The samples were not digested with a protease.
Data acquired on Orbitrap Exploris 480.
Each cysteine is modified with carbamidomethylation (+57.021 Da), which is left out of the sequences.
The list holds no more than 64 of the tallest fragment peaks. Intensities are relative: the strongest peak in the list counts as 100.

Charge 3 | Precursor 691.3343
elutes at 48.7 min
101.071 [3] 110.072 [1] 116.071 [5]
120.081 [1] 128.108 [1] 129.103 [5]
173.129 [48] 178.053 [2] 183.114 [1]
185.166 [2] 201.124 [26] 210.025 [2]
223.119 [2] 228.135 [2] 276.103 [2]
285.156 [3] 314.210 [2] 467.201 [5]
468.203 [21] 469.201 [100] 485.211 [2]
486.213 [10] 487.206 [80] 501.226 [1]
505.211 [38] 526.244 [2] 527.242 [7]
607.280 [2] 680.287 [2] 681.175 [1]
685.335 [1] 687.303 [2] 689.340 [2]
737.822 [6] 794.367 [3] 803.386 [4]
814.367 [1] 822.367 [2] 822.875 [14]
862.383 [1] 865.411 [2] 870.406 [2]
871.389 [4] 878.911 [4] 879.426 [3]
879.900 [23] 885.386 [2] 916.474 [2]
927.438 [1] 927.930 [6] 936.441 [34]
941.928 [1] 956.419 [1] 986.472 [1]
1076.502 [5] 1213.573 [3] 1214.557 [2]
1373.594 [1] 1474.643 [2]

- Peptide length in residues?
  The peptide is 18 residues long.

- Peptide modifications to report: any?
  No, there is none to report.

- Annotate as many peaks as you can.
  * 116.071 = y1
* 276.103 = y2
* 689.340 = y6
* 803.386 = y7
* 916.474 = y8
* 1076.502 = y9
* 1213.573 = y10
* 607.280 = y10^2
* 1373.594 = y11
* 687.303 = y11^2
* 1474.643 = y12
* 737.822 = y12^2
* 794.367 = y13^2
* 822.875 = y14^2
* 879.900 = y15^2
* 936.441 = y16^2
* 201.124 = b2
* 314.210 = b3
* 814.367 = y14-NH3^2
* 871.389 = y15-NH3^2
* 927.438 = y16-H2O^2
* 927.930 = y16-NH3^2
* 183.114 = b2-H2O
* 173.129 = a2
* 685.335 = precursor-H2O^3
* 285.156 = int(ING)
* 110.072 = imm(H)

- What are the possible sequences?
  1. TVINGITCHCINGRLSCP [0.99]

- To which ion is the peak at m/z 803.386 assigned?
  At m/z 803.386: y7, corresponding to the last 7 residues (NGRLSCP), charge 1+.